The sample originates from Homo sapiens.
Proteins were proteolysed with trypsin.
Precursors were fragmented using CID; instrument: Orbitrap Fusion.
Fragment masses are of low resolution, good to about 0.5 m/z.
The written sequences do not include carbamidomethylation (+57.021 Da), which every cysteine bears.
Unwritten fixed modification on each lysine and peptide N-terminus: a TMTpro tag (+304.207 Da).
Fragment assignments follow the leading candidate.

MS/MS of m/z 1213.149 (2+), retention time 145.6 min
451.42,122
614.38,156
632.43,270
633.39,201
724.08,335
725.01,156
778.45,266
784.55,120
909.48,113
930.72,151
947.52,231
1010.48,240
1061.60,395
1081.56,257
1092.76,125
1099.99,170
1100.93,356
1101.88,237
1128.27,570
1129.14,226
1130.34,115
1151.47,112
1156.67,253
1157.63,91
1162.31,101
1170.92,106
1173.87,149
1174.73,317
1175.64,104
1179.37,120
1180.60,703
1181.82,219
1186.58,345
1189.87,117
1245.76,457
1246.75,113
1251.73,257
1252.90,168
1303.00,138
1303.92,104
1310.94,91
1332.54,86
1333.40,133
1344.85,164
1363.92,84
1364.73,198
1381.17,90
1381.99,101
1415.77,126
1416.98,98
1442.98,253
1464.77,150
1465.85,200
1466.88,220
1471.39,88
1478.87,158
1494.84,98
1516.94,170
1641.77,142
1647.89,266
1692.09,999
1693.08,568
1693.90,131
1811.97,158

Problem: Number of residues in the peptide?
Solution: The peptide has 16 residues.

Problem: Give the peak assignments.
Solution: y1 (451.42), y2 (614.38), y4 (784.55), y5 (947.52), y6 (1061.60), y7 (1174.73), y8 (1245.76), y9 (1344.85), y10 (1415.77), y11 (1516.94), y12 (1647.89), b4 (778.45), b5 (909.48), b6 (1010.48), b7 (1081.56), b8 (1180.60), b9 (1251.73), b10 (1364.73), b11 (1478.87), b12 (1641.77), b14 (1811.97), y7-18 (1156.67), y7 13C (1175.64), y8 13C (1246.75), b9 13C (1252.90)

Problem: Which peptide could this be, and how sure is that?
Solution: LMNDMTAVALNYGIYK
Assignment confidence: 0.99

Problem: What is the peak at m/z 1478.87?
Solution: The peak at m/z 1478.87 is assigned to b11, which represents the first 11 residues (LMNDMTAVALN), charge 1+.